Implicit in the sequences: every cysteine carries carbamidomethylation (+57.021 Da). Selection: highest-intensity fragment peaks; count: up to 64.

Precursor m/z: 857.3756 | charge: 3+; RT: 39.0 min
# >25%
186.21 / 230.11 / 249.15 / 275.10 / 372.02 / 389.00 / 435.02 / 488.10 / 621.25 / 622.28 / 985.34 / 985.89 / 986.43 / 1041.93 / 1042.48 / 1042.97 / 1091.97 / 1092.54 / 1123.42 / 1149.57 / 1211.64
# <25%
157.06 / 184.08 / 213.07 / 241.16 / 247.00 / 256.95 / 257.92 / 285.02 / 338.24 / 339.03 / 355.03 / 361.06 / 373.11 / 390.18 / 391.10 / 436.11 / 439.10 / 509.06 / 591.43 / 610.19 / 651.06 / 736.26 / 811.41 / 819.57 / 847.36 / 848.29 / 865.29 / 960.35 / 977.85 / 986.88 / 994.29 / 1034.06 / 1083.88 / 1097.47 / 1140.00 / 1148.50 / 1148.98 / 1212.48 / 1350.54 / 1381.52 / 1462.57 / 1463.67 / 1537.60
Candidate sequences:
- CNNVLYIRGVEEEEEDGEMRE	secure
Molecular formula: C104H164N30O42S2 | Theoretical neutral mass: 2569.1061 Da | Precursor error: -0.4 ppm | Bond coverage: 12 of 20 | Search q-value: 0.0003 | Neutral mass: 2569.105 Da | Residues the ladder does not order: C1-N2, Y6-R8, G9-V10, G17-E18, M19-E21
Peaks accounted for: y3 (435.02), y5 (621.25), y6 (736.26), y7 (865.29), y8 (994.29), y9 (1123.42), y11 (1381.52), y13 (1537.60), y16++ (985.89), y17++ (1041.93), y18++ (1091.97), y19++ (1148.98), b2 (275.10), b3 (389.00), b4 (488.10), b2-H2O (256.95), b2-NH3 (257.92), b3-NH3 (372.02), a2 (247.00), a3 (361.06), y14++ or y7-H2O (847.36), b3-NH3 isotope (373.11), b3 isotope (390.18), y3 isotope (436.11), y5 isotope (622.28)

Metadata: This sample is of Homo sapiens origin. Sample conditions: strain: U2OS; material: cell lysate immunoprecipitate; treatment: neocarzinostatin; time: 2 h; antibody: S2P-RNAPII; extract: immunoprecipitation, on-bead digestion. Protease: trypsin. Peptides were fragmented with HCD and the spectra were recorded on Orbitrap Fusion Lumos. Low-resolution MS/MS; allow 0.5 m/z on fragment masses.